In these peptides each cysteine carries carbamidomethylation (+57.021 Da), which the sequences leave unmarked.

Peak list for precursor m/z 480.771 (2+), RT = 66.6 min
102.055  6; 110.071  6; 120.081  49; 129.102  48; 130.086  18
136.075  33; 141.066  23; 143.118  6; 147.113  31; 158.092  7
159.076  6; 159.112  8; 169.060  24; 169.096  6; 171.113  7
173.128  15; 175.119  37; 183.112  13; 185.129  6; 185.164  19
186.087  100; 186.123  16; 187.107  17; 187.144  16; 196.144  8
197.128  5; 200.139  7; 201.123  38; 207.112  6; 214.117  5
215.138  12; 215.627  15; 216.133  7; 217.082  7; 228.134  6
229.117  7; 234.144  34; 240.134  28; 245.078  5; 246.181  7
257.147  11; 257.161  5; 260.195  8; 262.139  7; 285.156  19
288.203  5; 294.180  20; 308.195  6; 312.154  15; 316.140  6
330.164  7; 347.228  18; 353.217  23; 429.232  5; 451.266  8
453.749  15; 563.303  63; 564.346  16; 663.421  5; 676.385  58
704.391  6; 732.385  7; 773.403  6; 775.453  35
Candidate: ANVLSEISK
Confidence in the match: 0.99
Modifications: none
Molecular formula: C41H73N11O15
Backbone bonds with an ion: 6 of 8
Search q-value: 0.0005
Precursor neutral mass: 959.527 Da
Interpreted peaks:
102.055  6 = E immonium; 110.071  6 = ?; 120.081  49 = ?; 129.102  48 = y1-H2O; 130.086  18 = y1-NH3
136.075  33 = ?; 141.066  23 = ?; 143.118  6 = ?; 147.113  31 = y1; 158.092  7 = a2
159.076  6 = ?; 159.112  8 = ?; 169.060  24 = b2-NH3; 169.096  6 = ?; 171.113  7 = ?
173.128  15 = ?; 175.119  37 = ?; 183.112  13 = ?; 185.129  6 = ?; 185.164  19 = ?
186.087  100 = b2; 186.123  16 = ?; 187.107  17 = ?; 187.144  16 = ?; 196.144  8 = ?
197.128  5 = ?; 200.139  7 = ?; 201.123  38 = ?; 207.112  6 = ?; 214.117  5 = ?
215.138  12 = ?; 215.627  15 = ?; 216.133  7 = y2-H2O; 217.082  7 = ?; 228.134  6 = ?
229.117  7 = ?; 234.144  34 = y2; 240.134  28 = ?; 245.078  5 = ?; 246.181  7 = ?
257.147  11 = ?; 257.161  5 = a3; 260.195  8 = ?; 262.139  7 = ?; 285.156  19 = b3
288.203  5 = ?; 294.180  20 = ?; 308.195  6 = ?; 312.154  15 = internal LSE-H2O; 316.140  6 = ?
330.164  7 = internal LSE; 347.228  18 = y3; 353.217  23 = ?; 429.232  5 = internal VLSE; 451.266  8 = ?
453.749  15 = ?; 563.303  63 = y5; 564.346  16 = ?; 663.421  5 = ?; 676.385  58 = y6
704.391  6 = ?; 732.385  7 = ?; 773.403  6 = ?; 775.453  35 = y7

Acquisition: Cleavage enzyme: trypsin. Instrument = Q Exactive HF.